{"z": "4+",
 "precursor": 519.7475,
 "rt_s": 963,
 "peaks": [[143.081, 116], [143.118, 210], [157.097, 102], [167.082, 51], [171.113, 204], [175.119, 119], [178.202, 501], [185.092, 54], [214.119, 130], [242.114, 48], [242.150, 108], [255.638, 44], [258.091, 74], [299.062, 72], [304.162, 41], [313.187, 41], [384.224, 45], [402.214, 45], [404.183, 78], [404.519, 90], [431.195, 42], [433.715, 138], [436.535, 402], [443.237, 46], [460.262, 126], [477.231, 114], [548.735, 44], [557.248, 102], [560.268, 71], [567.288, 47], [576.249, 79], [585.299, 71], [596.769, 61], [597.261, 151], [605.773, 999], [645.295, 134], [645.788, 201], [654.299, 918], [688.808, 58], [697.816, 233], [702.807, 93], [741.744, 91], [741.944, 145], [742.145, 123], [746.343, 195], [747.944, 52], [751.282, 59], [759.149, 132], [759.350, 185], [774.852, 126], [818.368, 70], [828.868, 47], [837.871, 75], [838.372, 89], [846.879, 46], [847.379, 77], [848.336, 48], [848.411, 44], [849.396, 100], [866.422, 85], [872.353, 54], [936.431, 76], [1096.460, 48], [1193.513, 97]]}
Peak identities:
- y1, 175.119
- y2, 304.162
- y3, 460.262
- y7++, 433.715
- y8++, 477.231
- y9++, 557.248
- y10++, 605.773
- y10+++, 404.183
- y11++, 654.299
- y11+++, 436.535
- y12++, 697.816
- y13++, 746.343
- y14++, 774.852
- y15++, 818.368
- y16++, 846.879
- b2, 171.113
- b3, 242.150
- b4, 313.187
- b5, 384.224
- b8, 585.299
- y3-NH3, 443.237
- y7-NH3, 849.396
- y8-NH3, 936.431
- y9-NH3, 1096.460
- y9-NH3++, 548.735
- y10-NH3, 1193.513
- y10-H2O++, 596.769
- y10-NH3++, 597.261
- y11-H2O++, 645.295
- y11-NH3++, 645.788
- y12-H2O++, 688.808
- y16-H2O++, 837.871
- y16-NH3++, 838.372
- b8-H2O, 567.288
- a2, 143.118
- internal AA, 143.081
- internal PS-CO, 157.097
- internal PS-H2O, 167.082
- internal PS, 185.092
- internal AAA, 214.119
- internal SGP, 242.114
- internal PC[Carbamidomethyl], 258.091
- y10+++ M+1, 404.519
- y16++ M+1, 847.379
Possible sequences:
1) VAAAAGSGPSPPC[Carbamidomethyl]SPGHDRER [0.99]
Mods: carbamidomethylation on C13; Chemical formula: C84H134N30O30S; Error: +0.3 ppm; Backbone bonds with an ion: 16 of 20; Order taken from the database: V1-A2, P15-D18

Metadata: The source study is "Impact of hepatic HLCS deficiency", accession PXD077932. The specimen is from Mus musculus. Protease for the digest: trypsin. Mass spectrometer: Orbitrap Fusion Lumos. Fragmentation method: HCD.